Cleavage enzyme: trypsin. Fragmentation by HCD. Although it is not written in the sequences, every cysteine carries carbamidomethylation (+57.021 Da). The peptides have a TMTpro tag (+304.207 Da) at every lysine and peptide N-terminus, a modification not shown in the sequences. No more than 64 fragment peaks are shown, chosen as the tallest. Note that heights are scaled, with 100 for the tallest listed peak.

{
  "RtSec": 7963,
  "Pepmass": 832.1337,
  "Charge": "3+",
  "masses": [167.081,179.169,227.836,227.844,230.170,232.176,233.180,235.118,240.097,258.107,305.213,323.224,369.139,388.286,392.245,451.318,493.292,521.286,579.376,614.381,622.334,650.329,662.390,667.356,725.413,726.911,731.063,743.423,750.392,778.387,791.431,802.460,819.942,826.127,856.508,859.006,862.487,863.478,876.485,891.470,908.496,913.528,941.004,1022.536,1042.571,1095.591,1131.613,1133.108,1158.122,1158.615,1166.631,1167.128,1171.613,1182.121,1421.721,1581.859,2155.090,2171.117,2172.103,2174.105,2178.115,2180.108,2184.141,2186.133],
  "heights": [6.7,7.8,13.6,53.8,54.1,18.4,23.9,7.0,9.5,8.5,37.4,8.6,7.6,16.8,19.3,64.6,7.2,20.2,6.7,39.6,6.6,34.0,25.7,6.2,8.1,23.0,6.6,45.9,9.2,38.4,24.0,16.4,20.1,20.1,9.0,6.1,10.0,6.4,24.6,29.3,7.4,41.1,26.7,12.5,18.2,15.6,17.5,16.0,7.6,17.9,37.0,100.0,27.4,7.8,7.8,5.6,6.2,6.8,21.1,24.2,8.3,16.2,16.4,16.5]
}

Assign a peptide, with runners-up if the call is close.
#1 SEEQLKEEGIEYK	secure

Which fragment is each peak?
451.318  y1
743.423  y3
913.528  y5
614.381  y2
778.387  b4
305.213  tag ion
650.329  b3
891.470  b5
1171.613  y7
941.004  b11^2
662.390  b6^2
876.485  b10^2
791.431  b8^2
726.911  b7^2
521.286  b2
826.127  prec-H2O^3
819.942  b9^2
392.245  b1
1042.571  y6
802.460  y8^2
1022.536  b12^2
240.097  internal EQ-H2O
750.392  a4
856.508  y4
258.107  internal EQ
725.413  y3-H2O
493.292  a2
622.334  a3
863.478  a5
859.006  y9^2
1581.859  b8